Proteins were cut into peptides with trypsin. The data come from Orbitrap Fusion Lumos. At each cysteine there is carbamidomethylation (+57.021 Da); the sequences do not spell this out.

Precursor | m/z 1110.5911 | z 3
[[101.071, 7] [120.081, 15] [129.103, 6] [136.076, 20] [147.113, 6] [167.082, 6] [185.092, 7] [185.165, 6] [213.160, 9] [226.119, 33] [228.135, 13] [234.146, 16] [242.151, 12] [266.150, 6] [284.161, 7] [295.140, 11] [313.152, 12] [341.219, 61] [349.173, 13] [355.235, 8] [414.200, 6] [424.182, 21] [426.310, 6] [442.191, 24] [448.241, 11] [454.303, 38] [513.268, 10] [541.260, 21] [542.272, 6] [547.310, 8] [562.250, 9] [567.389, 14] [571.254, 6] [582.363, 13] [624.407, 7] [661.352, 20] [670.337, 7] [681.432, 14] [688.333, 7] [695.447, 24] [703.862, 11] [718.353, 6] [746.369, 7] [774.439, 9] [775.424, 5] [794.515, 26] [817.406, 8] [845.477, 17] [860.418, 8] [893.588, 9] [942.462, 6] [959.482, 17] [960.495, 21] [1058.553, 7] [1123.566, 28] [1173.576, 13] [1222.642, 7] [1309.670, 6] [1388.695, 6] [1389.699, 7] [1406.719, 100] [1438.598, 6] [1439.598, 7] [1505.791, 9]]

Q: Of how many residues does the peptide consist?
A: The peptide is 31 residues long.

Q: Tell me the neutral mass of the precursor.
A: Take the m/z, subtract 1.00728, multiply what remains by 3, and you get 3328.751 Da.

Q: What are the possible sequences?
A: IVQIIGAVVDVEFPQSEVPSVYDALNVVDSK (confident, 99%)

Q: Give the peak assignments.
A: y13 at 1406.719; b3 at 341.219; b4 at 454.303; int PQ at 226.119; y10 at 1123.566; b8 at 794.515; b7 at 695.447; int PQSE at 442.191; int PQSEV at 541.260; y9 at 960.495; y6 at 661.352; Imm-Y at 136.076; y8 at 845.477; y2 at 234.146; Imm-F at 120.081; b5 at 567.389; y3 at 349.173; int VQ at 228.135; int QI at 242.151; int PQS at 313.152; int PQS-H2O at 295.140; y4 at 448.241; y13(2+) at 703.862; y7 at 774.439; int PSVYD at 562.250; y14 at 1505.791; b9 at 893.588; b2 at 213.160; int QII at 355.235; y5 at 547.310; Imm-Q at 101.071; y11 at 1222.642; int PS at 185.092; b6 at 624.407; int VPS at 284.161; y13-NH3 at 1389.699; a4 at 426.310; y12 at 1309.670; y1-H2O at 129.103; int DALN at 414.200; y1 at 147.113; int PS-H2O at 167.082; int VPS-H2O at 266.150; a2 at 185.165

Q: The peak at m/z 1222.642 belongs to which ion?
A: m/z 1222.642 is labelled y11, which refers to the last 11 residues (VYDALNVVDSK), charge 1+.